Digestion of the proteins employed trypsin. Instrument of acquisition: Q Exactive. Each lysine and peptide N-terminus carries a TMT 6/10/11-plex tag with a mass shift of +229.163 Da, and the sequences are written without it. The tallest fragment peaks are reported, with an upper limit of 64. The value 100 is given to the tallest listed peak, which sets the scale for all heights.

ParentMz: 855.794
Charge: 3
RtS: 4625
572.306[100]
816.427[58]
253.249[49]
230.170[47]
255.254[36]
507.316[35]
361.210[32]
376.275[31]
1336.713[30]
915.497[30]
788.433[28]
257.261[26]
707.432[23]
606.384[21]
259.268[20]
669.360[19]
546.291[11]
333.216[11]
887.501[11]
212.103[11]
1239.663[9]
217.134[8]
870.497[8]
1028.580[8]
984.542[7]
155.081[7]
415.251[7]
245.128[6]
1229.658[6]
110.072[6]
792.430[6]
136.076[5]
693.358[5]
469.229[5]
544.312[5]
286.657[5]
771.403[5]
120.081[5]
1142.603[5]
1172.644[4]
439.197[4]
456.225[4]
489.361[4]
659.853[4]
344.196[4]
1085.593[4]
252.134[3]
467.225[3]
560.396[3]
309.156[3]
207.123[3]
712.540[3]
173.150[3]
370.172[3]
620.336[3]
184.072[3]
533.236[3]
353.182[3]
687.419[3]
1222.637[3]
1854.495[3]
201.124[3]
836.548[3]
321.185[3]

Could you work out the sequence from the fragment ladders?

Converting the precursor at m/z 855.794 (3+) to neutral mass gives 2564.360 Da.

y-ion ladder, read starting at the C-terminus, from H2O plus a proton (19.018):
y1 376.275: +357.257 = K(+229.16)
y2 507.316: +131.041 = M
y3 606.384: +99.068 = V
y4 707.432: +101.048 = T
y5 870.497: +163.065 = Y
y6 984.542: +114.045 = N
y8 1142.603: +158.061 = a gap that may be A + S, or G + T (this step gives no order)
y9 1239.663: +97.060 = P
y10 1336.713: +97.050 = P
Delta (MH+ - last y): 1228.65 = a gap of unknown composition

We read the b series from the N-terminus, starting from a proton (1.007):
b1 361.210: +360.203 = M with the terminal +229.16
b3 572.306: +211.096 = a gap that may be N + P (this step gives no order)
b4 669.360: +97.054 = P
b5 816.427: +147.067 = F
b6 915.497: +99.070 = V
b7 1028.580: +113.083 = L/I
b8 1085.593: +57.013 = G
b9 1172.644: +87.051 = S
b10 1229.658: +57.014 = G

From these steps alone: M[211.096 Da]PFVLGSGPP[158.061 Da]NYTVMK. Each L may be isoleucine.

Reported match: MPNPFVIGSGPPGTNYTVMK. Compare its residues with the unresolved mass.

PN weighs 211.096, for the gap of 211.096.
GT weighs 158.069, for the gap of 158.061.
Calculated mass 2564.354 Da; observed 2564.360 Da.

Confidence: 99%
Ion assignments:
  572.306 b3
  816.427 b5
  230.170 intact tag
  507.316 y2
  361.210 b1
  376.275 y1
  1336.713 y10
  915.497 b6
  788.433 a5
  707.432 y4
  606.384 y3
  669.360 b4
  333.216 a1
  887.501 a6
  212.103 internal PN
  1239.663 y9
  217.134 internal PF-CO
  870.497 y5
  1028.580 b7
  984.542 y6
  155.081 internal GP
  245.128 internal PF
  1229.658 b10
  136.076 imm(Y)
  544.312 a3
  120.081 imm(F)
  1142.603 y8
  1172.644 b9
  456.225 internal PNPF
  659.853 y10-H2O^2+
  344.196 internal PFV
  1085.593 b8
  252.134 internal GPP
  467.225 internal PPGTN
  309.156 internal PNP
  370.172 internal PGTN
  620.336 y9^2+
  533.236 internal PGTNY
  353.182 internal PPGT
  1222.637 y9-NH3
  201.124 internal TV